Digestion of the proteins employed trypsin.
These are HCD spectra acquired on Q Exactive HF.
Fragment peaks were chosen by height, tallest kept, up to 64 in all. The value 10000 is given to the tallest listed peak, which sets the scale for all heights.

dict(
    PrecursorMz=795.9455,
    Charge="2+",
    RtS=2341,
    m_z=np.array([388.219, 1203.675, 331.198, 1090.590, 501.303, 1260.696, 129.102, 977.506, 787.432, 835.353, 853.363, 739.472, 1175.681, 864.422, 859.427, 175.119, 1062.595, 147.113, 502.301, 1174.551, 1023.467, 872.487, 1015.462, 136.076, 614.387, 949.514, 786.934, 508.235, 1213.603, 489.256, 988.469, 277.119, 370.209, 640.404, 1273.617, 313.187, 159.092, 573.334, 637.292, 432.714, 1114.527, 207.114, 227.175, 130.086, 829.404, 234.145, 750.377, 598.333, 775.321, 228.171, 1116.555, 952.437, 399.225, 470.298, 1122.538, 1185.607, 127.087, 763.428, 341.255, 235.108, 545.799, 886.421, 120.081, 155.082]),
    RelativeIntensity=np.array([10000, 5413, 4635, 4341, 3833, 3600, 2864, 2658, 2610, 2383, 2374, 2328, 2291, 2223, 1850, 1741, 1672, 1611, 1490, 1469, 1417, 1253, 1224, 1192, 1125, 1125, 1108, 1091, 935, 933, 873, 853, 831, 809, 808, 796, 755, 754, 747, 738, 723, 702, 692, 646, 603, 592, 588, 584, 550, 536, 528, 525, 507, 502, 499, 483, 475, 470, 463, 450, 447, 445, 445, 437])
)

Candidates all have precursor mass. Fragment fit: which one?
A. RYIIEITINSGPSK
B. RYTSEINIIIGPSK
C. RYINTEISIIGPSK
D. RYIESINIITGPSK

Selected: B, RYTSEINIIIGPSK. Matched b and y ions: 6 for A, 16 for B, 12 for C and 6 for D.

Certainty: near certain, 99%
Fragment annotation:
147.113 → y1
234.145 → y2
331.198 → y3
388.219 → y4
501.303 → y5
614.387 → y6
637.292 → b5
750.377 → b6
864.422 → b7
432.714 → b7^2+
977.506 → b8
489.256 → b8^2+
1090.590 → b9
545.799 → b9^2+
1203.675 → b10
1260.696 → b11
129.102 → y1-H2O
130.086 → y1-NH3
313.187 → y3-H2O
370.209 → y4-H2O
949.514 → a8
1062.595 → a9
1175.681 → a10
786.934 → prec-H2O^2+
787.432 → prec-NH3^2+
127.087 → internal-GP-CO
155.082 → internal-GP
227.175 → internal-II
136.076 → immonium Y